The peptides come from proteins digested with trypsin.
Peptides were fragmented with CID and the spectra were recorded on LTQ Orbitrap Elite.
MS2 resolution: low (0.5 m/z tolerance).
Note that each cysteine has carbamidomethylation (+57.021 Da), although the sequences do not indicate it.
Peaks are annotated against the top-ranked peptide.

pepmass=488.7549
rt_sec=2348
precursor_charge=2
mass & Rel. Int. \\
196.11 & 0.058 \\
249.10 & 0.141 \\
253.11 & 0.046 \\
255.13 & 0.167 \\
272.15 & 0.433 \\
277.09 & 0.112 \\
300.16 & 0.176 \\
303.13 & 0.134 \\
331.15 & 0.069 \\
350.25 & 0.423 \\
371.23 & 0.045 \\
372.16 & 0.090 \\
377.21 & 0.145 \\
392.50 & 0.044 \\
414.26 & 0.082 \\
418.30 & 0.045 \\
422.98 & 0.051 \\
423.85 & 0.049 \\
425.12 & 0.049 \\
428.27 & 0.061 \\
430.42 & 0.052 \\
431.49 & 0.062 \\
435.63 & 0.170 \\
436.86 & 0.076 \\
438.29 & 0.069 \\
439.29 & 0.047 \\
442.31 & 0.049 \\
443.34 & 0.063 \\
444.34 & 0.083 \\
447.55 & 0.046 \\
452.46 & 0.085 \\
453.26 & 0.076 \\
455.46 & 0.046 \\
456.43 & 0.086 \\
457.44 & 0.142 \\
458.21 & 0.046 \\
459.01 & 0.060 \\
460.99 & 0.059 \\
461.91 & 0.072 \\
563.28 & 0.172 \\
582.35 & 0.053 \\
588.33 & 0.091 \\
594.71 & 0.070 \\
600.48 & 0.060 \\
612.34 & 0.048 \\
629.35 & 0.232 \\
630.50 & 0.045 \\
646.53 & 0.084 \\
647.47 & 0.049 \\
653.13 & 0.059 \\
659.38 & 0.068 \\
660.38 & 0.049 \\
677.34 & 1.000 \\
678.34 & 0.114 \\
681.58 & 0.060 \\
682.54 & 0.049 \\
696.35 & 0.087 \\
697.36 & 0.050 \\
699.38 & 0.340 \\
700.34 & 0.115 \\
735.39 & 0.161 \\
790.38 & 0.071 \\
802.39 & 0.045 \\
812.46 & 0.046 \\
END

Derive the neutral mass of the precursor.
975.495 Da, calculated as (m/z − 1.00728) × 2.

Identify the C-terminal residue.
R, that is, arginine.

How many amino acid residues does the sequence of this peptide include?
Peptide length = 8 residues.

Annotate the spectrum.
a2 = 272.15; b2 = 300.16; y3 = 377.21; b3 = 414.26; y5 = 563.28; b5-18 = 582.35; y6-18 = 659.38; y6 = 677.34; y6+i = 678.34; y7 = 790.38; b7 = 802.39

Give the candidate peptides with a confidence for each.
{"WINSVMAR": "98%"}

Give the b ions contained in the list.
b2, b3 and b7.

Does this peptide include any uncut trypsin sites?
No.